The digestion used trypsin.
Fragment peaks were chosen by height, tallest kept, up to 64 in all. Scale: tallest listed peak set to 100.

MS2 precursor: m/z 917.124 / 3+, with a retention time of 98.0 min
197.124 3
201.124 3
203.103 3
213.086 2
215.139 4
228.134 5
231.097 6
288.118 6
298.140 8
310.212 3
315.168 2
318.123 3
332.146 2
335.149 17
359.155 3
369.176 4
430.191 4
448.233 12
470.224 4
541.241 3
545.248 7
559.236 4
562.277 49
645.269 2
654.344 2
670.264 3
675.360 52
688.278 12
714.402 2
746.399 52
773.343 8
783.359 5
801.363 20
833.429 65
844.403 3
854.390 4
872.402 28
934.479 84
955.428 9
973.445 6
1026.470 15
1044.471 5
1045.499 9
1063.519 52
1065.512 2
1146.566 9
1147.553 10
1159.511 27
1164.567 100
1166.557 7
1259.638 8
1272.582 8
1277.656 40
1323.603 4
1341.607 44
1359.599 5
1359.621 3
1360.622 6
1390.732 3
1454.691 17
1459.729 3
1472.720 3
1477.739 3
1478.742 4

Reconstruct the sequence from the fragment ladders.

Precursor: m/z 917.124; charge: 3+; neutral mass: 2748.350 Da.

y ions: C-terminus first, starting mass water plus a proton (19.018):
y2 335.149: +316.131 = a gap that could be C(+57.02) + R
y3 448.233: +113.084 = L/I
y4 562.277: +114.044 = N
y5 675.360: +113.083 = L/I
y6 746.399: +71.039 = A
y7 833.429: +87.030 = S
y8 934.479: +101.050 = T
y9 1063.519: +129.040 = E
y10 1164.567: +101.048 = T
y11 1277.656: +113.089 = L/I
y12 1390.732: +113.076 = L/I
MH+ minus the last y ion: 1358.63 = an open gap

The b series is read from the N-terminus and starts from a proton (1.007):
b? 228.134: +227.127 = a gap that could be A + R, or L/I + N, or Q + V
b? 315.168: +87.034 = S
b? 430.191: +115.023 = D
b? 559.236: +129.045 = E
b? 688.278: +129.042 = E
b? 801.363: +113.085 = L/I
b? 872.402: +71.039 = A
b? 973.445: +101.043 = T
b? 1159.511: +186.066 = a gap that could be W, or A + D, or E + G
b? 1272.582: +113.071 = L/I
b? 1359.621: +87.039 = S
b? 1472.720: +113.099 = L/I

These steps get as far as [227.127 Da]SDEELAT[186.066 Da]LSLLTETSALNL[316.131 Da], leaving the gaps open. L = Leu or Ile.

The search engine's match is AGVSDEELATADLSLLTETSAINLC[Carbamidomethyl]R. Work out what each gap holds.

227.127 Da is AGV, whose residues add up to 227.127.
186.066 Da is AD, whose residues add up to 186.064.
316.131 Da is C[Carbamidomethyl]R, whose residues add up to 316.132.
The peptide's calculated mass is 2748.349 Da.

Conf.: near certain, 99%
Assigned peaks: internal-LS 201.124, internal-TE-CO 203.103, internal-TE-H2O 213.086, internal-LT 215.139, b3 228.134, internal-TE 231.097, internal-TAD 288.118, b4 315.168, y2-NH3 318.123, internal-TET 332.146, y2 335.149, internal-GVSD 359.155, b5 430.191, y3 448.233, y4-NH3 545.248, b6 559.236, y4 562.277, b7-H2O 670.264, y5 675.360, b7 688.278, y6 746.399, b8-H2O 783.359, b8 801.363, y7 833.429, a9 844.403, b9-H2O 854.390, b9 872.402, y8 934.479, b10-H2O 955.428, b10 973.445, b11-H2O 1026.470, y9-H2O 1045.499, y9 1063.519, y10-H2O 1146.566, y10-NH3 1147.553, b12 1159.511, y10 1164.567, y11-H2O 1259.638, b13 1272.582, y11 1277.656, b14-H2O 1341.607, b14 1359.621, y12 1390.732, b15-H2O 1454.691, b15 1472.720